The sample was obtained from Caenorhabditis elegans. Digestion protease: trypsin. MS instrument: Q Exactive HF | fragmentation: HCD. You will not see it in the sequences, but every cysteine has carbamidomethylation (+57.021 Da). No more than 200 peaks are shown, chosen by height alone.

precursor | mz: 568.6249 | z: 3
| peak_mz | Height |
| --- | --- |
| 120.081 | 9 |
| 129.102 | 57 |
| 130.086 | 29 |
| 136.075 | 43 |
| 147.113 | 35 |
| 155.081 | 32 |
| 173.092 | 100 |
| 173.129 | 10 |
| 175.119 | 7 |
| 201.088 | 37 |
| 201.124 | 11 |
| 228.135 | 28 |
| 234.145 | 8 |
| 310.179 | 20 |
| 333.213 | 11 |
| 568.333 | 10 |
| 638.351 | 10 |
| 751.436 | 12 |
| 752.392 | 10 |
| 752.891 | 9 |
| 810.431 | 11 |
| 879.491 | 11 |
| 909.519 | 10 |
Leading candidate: AEDSLATHQLTVQYK, very likely, 90%
Intensity explained: 81%
Organism: Caenorhabditis elegans
Measured neutral mass: 1702.853 Da
Residues the ladder does not order: A1-E2, D3-H8, T11-Q13
Fragment matches:
147.113,y1
310.179,y2
638.351,y5
751.436,y6
879.491,y7
752.392,y13^2+
201.088,b2
129.102,y1-18
130.086,y1-17
173.092,a2
173.129,SL-28 internal
201.124,SL internal
228.135,VQ internal
136.075,Y immonium
752.891,y13^2+ 13C